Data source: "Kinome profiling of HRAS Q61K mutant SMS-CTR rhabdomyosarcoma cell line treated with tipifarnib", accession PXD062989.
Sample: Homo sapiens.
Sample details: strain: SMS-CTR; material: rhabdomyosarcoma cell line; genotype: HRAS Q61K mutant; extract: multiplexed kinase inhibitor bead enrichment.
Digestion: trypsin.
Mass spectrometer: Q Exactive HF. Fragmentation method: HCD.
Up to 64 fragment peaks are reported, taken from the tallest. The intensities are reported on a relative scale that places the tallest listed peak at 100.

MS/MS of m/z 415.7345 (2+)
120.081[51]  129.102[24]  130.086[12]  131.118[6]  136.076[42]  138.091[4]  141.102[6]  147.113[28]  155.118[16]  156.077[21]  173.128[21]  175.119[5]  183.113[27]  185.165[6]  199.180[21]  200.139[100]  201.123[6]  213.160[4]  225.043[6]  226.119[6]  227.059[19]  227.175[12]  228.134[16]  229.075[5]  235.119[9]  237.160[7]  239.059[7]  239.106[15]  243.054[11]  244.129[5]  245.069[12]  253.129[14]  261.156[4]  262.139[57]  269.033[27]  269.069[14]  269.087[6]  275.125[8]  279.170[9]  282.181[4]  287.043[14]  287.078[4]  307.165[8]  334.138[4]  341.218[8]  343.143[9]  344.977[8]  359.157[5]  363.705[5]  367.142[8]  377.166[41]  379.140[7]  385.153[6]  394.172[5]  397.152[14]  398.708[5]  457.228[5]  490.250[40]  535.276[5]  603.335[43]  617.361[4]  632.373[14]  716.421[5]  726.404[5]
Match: NLLIDDK (confidence 99%)
Modifications: none | Chemical formula: C36H63N9O13 | Calculated monoisotopic mass: 829.4545 Da | Precursor error: -0.1 ppm | Backbone bonds with an ion: 6 of 6 | Species: Homo sapiens | Observed mass: 829.454 Da | Peptide ends: one end was not made by the enzyme
Assignments: y1 +K at 147.113, y2 +D at 262.139, y3 +D at 377.166, y4 +I at 490.250, y5 +L at 603.335, y6 +L at 716.421, b2 +NL at 228.134, b3 +L at 341.218, y1-H2O at 129.102, y1-NH3 at 130.086, y2-H2O at 244.129, y3-H2O at 359.157, a2 at 200.139, int. LIDD at 457.228